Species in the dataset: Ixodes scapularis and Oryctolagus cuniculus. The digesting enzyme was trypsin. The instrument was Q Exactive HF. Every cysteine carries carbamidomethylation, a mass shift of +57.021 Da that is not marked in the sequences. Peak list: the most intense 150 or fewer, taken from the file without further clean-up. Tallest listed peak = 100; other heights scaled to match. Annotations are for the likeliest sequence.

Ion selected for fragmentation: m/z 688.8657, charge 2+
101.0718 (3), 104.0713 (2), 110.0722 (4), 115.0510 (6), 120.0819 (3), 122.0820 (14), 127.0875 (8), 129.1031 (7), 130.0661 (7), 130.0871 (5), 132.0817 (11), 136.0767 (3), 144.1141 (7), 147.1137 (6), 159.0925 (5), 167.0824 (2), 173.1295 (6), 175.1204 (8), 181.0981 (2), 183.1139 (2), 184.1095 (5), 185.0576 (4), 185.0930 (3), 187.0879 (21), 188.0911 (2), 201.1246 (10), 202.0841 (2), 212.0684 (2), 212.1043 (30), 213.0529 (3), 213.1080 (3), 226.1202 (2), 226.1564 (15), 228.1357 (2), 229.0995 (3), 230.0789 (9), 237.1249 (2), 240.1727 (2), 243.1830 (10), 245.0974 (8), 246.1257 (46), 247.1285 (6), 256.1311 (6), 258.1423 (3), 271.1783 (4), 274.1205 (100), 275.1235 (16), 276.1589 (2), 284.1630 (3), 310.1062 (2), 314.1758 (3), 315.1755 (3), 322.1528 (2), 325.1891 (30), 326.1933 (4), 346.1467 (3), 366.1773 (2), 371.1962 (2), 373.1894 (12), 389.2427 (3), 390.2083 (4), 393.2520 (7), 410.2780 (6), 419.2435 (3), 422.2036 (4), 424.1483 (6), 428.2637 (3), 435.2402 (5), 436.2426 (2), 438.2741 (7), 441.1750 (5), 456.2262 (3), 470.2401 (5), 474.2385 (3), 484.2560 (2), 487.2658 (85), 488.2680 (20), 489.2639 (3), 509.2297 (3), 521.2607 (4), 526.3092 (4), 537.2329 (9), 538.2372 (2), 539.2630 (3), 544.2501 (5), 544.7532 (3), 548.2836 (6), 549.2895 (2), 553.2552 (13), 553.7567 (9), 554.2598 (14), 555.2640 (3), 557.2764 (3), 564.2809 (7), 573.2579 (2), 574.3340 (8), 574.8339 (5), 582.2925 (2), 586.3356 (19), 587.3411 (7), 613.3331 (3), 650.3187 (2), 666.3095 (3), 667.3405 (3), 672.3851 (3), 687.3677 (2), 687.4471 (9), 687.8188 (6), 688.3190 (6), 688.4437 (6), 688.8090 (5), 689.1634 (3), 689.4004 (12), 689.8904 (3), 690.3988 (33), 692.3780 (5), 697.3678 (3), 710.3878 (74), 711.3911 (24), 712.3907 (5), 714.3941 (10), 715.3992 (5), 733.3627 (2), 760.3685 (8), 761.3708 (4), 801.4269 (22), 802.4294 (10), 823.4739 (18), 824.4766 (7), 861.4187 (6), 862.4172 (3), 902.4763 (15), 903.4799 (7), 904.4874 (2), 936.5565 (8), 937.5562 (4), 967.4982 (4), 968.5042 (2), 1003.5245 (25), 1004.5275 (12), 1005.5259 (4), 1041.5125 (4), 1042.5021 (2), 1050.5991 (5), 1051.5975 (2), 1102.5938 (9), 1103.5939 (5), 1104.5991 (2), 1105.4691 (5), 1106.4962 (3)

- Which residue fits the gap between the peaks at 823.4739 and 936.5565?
  The distance between the peaks is 113.0826, which fits the residue mass of leucine or isoleucine (L/I), 113.0841.

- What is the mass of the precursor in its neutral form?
  1375.717 Da, from (m/z − 1.00728) × 2.

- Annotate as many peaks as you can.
  147.1137 is y1 +K, 276.1589 is y2 +E, 389.2427 is y3 +L, 613.3331 is y5 +SH, 710.3878 is y6 +P, 823.4739 is y7 +I, 936.5565 is y8 +L, 1050.5991 is y9 +N, 574.3340 is y10^2+ +P, 230.0789 is b2 +DN, 441.1750 is b4 +PN, 554.2598 is b5 +L, 667.3405 is b6 +I, 129.1031 is y1-H2O, 130.0871 is y1-NH3, 692.3780 is y6-H2O, 212.0684 is b2-H2O, 213.0529 is b2-NH3, 310.1062 is b3-NH3, 424.1483 is b4-NH3, 537.2329 is b5-NH3, 650.3187 is b6-NH3, 202.0841 is a2, 322.1528 is internal PSH, 325.1891 is internal PNL, 435.2402 is internal IPSH, 438.2741 is internal PNLI, 564.2809 is internal PSHLE, 110.0722 is Imm-H, 326.1933 is internal PNL isotope, 436.2426 is internal IPSH isotope, 538.2372 is b5-NH3 isotope, 555.2640 is b5 isotope, 574.8339 is y10^2+ isotope, 711.3911 is y6 isotope, 712.3907 is y6 2nd isotope, 824.4766 is y7 isotope, 937.5562 is y8 isotope, 1051.5975 is y9 isotope

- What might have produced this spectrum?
  1. DNPNLIPSHLEK | almost certain, 99%
Probably mixed in: SWVTTSQVPGGTR/2 at m/z 688.36, with 175.1204 is y1, 274.1205 is b2, 373.1894 is b3, 474.2385 is b4, 487.2658 is y5, 586.3356 is y6, 714.3941 is y7, 801.4269 is y8, 902.4763 is y9, 1003.5245 is y10, 1102.5938 is y11